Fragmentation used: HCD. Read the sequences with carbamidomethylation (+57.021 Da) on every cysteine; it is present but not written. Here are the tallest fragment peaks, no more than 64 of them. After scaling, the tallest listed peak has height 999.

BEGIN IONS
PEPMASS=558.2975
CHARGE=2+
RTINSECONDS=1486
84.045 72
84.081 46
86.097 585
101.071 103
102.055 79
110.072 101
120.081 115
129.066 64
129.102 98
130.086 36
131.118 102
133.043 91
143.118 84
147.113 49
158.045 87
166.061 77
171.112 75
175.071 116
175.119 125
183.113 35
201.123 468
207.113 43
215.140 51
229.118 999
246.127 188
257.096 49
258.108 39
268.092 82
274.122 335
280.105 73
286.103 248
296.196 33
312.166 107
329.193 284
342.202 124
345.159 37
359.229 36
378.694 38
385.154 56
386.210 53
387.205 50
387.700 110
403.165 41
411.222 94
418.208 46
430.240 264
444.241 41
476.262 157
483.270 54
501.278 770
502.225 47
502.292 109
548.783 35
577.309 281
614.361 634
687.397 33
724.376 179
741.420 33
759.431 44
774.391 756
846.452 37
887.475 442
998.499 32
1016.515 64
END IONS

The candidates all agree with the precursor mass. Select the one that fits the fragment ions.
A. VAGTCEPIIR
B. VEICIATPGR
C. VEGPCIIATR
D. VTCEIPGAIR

Answer: B
Matched b and y ions stand at 3 for A, 12 for B, 5 for C and 3 for D.

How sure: firm, 99%
Identified fragments:
84.045 E-H2O immonium
86.097 L/I immonium
102.055 E immonium
133.043 C(cam) immonium
175.119 y1
201.123 a2
229.118 b2
246.127 internal-IC-CO
274.122 internal-IC
312.166 y3-NH3
329.193 y3
342.202 b3
345.159 internal-CIA
378.694 y7-H2O(2+)
385.154 internal-EIC-H2O
387.205 internal-ICI
387.700 y7(2+)
403.165 internal-EIC
430.240 y4
444.241 y8(2+)
483.270 y5-H2O
501.278 y5
614.361 y6
774.391 y7
887.475 y8
998.499 y9-H2O
1016.515 y9